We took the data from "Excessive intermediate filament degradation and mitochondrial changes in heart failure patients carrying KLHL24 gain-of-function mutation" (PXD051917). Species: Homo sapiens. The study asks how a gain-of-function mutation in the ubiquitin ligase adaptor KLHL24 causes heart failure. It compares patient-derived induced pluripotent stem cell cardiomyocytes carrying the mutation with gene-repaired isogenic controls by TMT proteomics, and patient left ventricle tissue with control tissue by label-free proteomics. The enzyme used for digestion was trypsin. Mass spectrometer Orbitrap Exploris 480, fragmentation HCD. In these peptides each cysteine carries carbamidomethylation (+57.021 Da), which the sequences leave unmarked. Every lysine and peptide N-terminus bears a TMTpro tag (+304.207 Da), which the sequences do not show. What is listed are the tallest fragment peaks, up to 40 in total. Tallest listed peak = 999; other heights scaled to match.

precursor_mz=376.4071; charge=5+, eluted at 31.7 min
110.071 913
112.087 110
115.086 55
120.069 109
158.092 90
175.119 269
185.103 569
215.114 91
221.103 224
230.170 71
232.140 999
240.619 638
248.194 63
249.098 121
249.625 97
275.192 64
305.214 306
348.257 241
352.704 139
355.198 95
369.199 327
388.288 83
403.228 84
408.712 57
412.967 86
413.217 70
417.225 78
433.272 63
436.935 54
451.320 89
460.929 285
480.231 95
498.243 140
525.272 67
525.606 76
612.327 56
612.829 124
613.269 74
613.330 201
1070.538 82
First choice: QRDEKDEHGR
Reliability: 99%
Mods: only the fixed ones
Elemental formula: C65[13C]14H130N22[15N]4O26
Explained intensity: 72%
Bonds covered: 8 of 9
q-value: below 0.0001
Protein match: Heterogeneous nuclear ribonucleoprotein U-like protein 2 (HNRNPUL2, Q1KMD3)
Position in protein: 203-212
Species: Homo sapiens
Precursor neutral mass: 1876.999 Da
Assignments: imm. H = 110.071, imm. R-NH3 = 112.087, y1-NH3 = 158.092, y1 = 175.119, y3++ = 185.103, y2-NH3 = 215.114, y2 = 232.140, y4-H2O++ = 240.619, y4++ = 249.625, cleaved tag = 305.214, b3++ = 352.704, y3 = 369.199, b4-NH3++ = 408.712, b4++ = 417.225, b1 = 433.272, b6+++ = 460.929, y4-H2O = 480.231, y4 = 498.243, y5 = 613.269